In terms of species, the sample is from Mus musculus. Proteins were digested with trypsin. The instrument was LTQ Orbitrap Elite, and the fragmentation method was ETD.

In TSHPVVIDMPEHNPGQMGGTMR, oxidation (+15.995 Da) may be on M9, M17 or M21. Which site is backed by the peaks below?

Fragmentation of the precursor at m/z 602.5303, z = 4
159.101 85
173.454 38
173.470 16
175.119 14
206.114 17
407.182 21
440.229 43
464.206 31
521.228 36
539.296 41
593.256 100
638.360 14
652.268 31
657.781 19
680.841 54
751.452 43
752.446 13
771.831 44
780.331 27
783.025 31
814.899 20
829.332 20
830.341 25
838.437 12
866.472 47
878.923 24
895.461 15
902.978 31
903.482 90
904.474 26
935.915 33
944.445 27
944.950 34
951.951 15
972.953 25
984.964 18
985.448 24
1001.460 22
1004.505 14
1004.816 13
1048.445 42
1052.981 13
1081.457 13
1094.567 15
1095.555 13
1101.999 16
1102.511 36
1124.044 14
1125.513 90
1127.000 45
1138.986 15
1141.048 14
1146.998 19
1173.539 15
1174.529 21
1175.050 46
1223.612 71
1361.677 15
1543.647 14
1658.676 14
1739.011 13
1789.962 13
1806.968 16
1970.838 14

Modified at M21: TSHPVVIDMPEHNPGQMGGTM(ox)R. The ions z4 at 464.206, z5 at 521.228 and c17^2 at 944.445 fit M21 and not M17. z11^2 at 593.256, c12^2 at 680.841 and c11 at 1223.612 can be matched with the modification on M21, but not with it on M9.

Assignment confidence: 0.99
Ions assigned:
159.101	z1
175.119	y1
206.114	c2
407.182	z3
440.229	c4
464.206	z4
521.228	z5
539.296	c5
593.256	z11^2
638.360	c6
652.268	z6
657.781	z12^2
680.841	c12^2
751.452	c7
771.831	z14^2
780.331	z7
814.899	c15^2
829.332	z15^2
866.472	c8
878.923	c16^2
944.445	c17^2
944.950	c17^2 iso1
972.953	c18^2
984.964	z18^2
1001.460	c19^2
1048.445	z10
1094.567	c10
1101.999	z20^2
1125.513	c21^2
1223.612	c11
1543.647	z14+H
1658.676	z15+H